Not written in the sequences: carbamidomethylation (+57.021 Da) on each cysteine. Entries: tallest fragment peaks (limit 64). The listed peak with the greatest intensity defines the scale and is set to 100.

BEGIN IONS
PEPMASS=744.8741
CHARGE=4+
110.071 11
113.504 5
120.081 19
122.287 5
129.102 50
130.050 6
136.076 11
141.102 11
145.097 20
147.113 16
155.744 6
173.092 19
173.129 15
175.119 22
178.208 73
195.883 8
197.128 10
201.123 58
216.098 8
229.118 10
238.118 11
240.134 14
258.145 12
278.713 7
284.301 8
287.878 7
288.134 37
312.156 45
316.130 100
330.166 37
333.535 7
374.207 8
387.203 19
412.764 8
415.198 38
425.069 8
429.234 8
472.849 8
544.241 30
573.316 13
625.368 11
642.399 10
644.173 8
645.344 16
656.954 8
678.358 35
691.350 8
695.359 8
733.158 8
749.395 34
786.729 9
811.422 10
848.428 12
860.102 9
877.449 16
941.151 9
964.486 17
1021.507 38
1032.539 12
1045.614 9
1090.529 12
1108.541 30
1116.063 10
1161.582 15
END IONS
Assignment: no reliable match

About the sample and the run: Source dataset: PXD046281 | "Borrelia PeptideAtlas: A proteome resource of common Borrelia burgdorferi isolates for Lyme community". The sample was sourced from Borreliella burgdorferi. Experimental condition: run type: fraction series; strain: B31-5A4; extract: total proteome, high pH reversed-phase fractionation; fraction: fraction 8.